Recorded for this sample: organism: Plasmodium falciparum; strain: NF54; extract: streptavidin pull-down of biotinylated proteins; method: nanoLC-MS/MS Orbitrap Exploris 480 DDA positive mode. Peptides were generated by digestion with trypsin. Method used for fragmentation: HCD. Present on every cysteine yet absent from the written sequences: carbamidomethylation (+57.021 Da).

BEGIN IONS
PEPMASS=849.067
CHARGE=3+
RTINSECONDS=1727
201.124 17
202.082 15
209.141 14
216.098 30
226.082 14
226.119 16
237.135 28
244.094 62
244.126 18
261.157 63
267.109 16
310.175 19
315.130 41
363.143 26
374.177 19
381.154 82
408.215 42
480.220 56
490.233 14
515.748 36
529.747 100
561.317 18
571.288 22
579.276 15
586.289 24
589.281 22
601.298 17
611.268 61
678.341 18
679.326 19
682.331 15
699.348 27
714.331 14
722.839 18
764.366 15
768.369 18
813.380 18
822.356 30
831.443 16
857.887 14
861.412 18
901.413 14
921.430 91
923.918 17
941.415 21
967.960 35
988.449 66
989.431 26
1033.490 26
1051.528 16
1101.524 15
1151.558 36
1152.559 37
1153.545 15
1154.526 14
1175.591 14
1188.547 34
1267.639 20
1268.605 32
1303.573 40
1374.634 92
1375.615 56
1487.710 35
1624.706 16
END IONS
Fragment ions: 261.157 (y2 +NK), 571.288 (y4 +YF), 699.348 (y5 +Q), 901.413 (y7 +SD), 988.449 (y8 +S), 1101.524 (y9 +I), 1188.547 (y10 +S), 1303.573 (y11 +D), 1374.634 (y12 +A), 1487.710 (y13 +I), 967.960 (y17++), 1033.490 (y18++ +M), 1151.558 (y20++ +HV), 244.094 (b2 +NE), 381.154 (b3 +H), 480.220 (b4 +V), 611.268 (b5 +M), 822.356 (b7 +PN), 921.430 (b8 +V), 529.747 (b9++ +H), 586.289 (b10++ +I), 679.326 (b12++ +AD), 722.839 (b13++ +S), 923.918 (b17++), 244.126 (y2-NH3), 682.331 (y5-NH3), 226.082 (b2-H2O), 363.143 (b3-H2O), 1153.545 (b10-H2O), 714.331 (b13-NH3++), 857.887 (b16-NH3++), 216.098 (a2), 201.124 (int. SI), 209.141 (int. HV-CO), 237.135 (int. HV), 267.109 (int. EH), 561.317 (int. PNVHI)
Suggested sequence: NEHVMPNVHIADSISSDQYFNK
Confidence: 99%
Calculated mass: 2544.1703 Da; Bond coverage: 16 of 21; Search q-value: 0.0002; Order not shown by the fragments: N1-E2, P6-N7, S16-D17, Y19-F20, N21-K22